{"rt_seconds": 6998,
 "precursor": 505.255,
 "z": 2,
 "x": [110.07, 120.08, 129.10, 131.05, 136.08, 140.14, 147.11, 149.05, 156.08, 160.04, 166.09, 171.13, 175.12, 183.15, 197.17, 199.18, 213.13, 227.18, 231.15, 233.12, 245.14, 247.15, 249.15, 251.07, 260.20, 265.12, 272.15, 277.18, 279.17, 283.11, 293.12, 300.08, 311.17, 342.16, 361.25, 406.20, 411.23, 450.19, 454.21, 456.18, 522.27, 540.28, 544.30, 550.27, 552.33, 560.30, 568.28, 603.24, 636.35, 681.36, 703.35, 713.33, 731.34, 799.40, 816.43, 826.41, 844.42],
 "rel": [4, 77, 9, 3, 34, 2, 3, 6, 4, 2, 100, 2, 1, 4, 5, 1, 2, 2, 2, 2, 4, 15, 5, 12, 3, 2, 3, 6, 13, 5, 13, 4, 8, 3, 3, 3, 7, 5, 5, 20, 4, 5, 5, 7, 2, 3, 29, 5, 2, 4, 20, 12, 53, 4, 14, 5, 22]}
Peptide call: KFYEYLF
How sure: likely, 75%
Observed mass: 1008.495 Da
Assigned peaks: y1 (166.09), y2 (279.17), b4 (568.28), b5 (731.34), b6 (844.42), b4-H2O (550.27), b5-H2O (713.33), b6-H2O (826.41), a3 (411.23), a4 (540.28), a5 (703.35), a6 (816.43), internal EYL (406.20), internal YEY (456.18), internal FYEY (603.24), Imm-F (120.08), Imm-Y (136.08)

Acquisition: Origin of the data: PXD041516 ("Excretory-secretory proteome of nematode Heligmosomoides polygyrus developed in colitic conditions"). The analysed material came from Heligmosomoides polygyrus bakeri. L4 larvae collected 6 days post infection, cultured in vitro by sex; excretory-secretory proteins trypsin digested; LC-MS/MS on LTQ Orbitrap Elite (HCD); Mascot search against NCBInr Nematoda. Conditions of this sample: material: excretory-secretory products; time: L4 stage (6 days post infection). Enzymatic digestion was performed using trypsin. Acquisition instrument: LTQ Orbitrap Elite.